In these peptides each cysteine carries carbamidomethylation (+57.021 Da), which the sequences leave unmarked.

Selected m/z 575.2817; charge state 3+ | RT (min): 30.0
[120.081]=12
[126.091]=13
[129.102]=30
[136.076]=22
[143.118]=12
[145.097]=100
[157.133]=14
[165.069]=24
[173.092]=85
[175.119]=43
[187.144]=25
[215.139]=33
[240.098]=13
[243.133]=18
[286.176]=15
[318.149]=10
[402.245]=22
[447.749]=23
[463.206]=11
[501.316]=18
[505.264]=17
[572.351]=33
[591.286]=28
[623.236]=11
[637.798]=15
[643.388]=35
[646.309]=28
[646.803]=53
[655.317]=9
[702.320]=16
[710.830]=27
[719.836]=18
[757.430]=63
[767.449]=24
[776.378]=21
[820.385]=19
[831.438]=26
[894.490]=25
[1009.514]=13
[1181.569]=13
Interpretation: TALEQGDN(+0.98)HNAAVNLR - confident
Modifications: deamidation on N8 | Theoretical neutral mass: 1722.8285 Da | Backbone bonds with an ion: 12 of 15 | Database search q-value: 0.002 | Neutral mass: 1722.823 Da | Order not shown by the fragments: T1-A2, G6-D7, N14-L15
Labelled peaks: 175.119 is y1 | 402.245 is y3 | 501.316 is y4 | 572.351 is y5 | 643.388 is y6 | 757.430 is y7 | 894.490 is y8 | 447.749 is y8++ | 1009.514 is y9 | 505.264 is y9++ | 1181.569 is y11 | 591.286 is y11++ | 655.317 is y12++ | 719.836 is y13++ | 776.378 is y14++ | 173.092 is b2 | 286.176 is b3 | 646.309 is y12-H2O++ | 646.803 is y12-NH3++ | 710.830 is y13-H2O++ | 145.097 is a2 | 215.139 is internal-LE-CO | 243.133 is internal-LE

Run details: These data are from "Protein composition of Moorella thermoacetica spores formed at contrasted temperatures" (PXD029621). In terms of species, the sample is from Moorella thermoacetica ATCC 39073. Sample conditions: strain: ATCC 39073; material: spores; treatment: sporulation at 55 °C; medium: meat liver agar; extract: total spore protein extract. Enzyme used for proteolysis: trypsin. Instrument: Exactive Plus (fragmentation by HCD).